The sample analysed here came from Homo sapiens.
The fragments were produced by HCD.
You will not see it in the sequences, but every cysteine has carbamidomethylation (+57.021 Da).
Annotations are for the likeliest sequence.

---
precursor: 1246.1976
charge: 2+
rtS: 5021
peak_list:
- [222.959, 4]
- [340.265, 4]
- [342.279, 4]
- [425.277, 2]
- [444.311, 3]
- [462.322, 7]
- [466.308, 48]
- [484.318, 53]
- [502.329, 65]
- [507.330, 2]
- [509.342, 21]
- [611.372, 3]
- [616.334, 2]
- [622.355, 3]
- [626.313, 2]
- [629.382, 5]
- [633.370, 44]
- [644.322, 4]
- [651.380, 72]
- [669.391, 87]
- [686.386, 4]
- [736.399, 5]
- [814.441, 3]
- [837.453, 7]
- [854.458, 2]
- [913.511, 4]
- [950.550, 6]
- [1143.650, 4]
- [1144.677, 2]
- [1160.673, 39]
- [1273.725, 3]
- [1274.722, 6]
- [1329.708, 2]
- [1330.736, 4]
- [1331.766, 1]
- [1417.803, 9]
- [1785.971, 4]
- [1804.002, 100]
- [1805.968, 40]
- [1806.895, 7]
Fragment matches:
| m/z | ion |
|---|---|
| 622.355 | y(5) |
| 736.399 | y(6) |
| 837.453 | y(7) |
| 950.550 | y(8) |
| 1160.673 | y(10) |
| 1417.803 | y(13) |
| 1804.002 | y(17) |
| 1331.766 | b(12) |
| 1143.650 | y(10)-NH3 |
| 1785.971 | y(17)-H2O |
| 425.277 | internal PLLT |
Interpretation: YVIRRTAVDSGIPLLTNFQVTK
ID confidence: 90%
Modified residues: none | Molecular formula: C113H187N31O32 | Precursor error: -6.1 ppm | Bond coverage: 7 of 21 | Protein match: Carbamoyl-phosphate synthase [ammonia], mitochondrial (CPS1, P31327) | Residues: 1450-1471 | Taxon: Homo sapiens | Precursor neutral mass: 2490.381 Da | Order not fixed by the main ion series: Y1-R5, T6-D9, S10-I12, P13-L14, F18-K22